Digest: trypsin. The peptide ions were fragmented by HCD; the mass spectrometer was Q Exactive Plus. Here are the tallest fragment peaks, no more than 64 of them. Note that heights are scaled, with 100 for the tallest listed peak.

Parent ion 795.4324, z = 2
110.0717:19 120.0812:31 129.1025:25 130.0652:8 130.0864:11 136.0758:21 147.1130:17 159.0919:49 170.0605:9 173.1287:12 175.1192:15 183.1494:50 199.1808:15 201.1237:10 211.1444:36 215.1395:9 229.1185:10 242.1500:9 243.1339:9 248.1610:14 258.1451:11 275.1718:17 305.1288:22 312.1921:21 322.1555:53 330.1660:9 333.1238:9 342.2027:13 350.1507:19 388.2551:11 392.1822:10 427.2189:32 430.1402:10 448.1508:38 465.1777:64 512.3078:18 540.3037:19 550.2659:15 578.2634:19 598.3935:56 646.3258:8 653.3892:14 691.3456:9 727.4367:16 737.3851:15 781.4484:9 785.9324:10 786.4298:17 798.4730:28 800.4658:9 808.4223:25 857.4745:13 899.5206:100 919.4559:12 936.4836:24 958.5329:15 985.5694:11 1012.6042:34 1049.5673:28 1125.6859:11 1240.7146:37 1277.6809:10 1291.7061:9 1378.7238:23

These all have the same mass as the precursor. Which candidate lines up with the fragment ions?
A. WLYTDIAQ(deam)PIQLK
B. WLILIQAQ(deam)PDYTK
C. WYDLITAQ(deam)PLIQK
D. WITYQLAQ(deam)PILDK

Answer: C, WYDLITAQ(deam)PLIQK.

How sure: 99%
Peak assignments: 147.1130 y(1); 275.1718 y(2); 388.2551 y(3); 598.3935 y(5); 727.4367 y(6); 798.4730 y(7); 899.5206 y(8); 1012.6042 y(9); 1125.6859 y(10); 1240.7146 y(11); 350.1507 b(2); 465.1777 b(3); 578.2634 b(4); 691.3456 b(5); 129.1025 y(1)-H2O; 130.0864 y(1)-NH3; 258.1451 y(2)-NH3; 781.4484 y(7)-NH3; 322.1555 a(2); 550.2659 a(4); 786.4298 precursor-H2O^2; 183.1494 int PL-CO; 201.1237 int DL-CO; 211.1444 int PL; 215.1395 int IT; 229.1185 int DL; 242.1500 int IQ; 342.2027 int DLI; 392.1822 int YDL; 136.0758 imm Y; 159.0919 imm W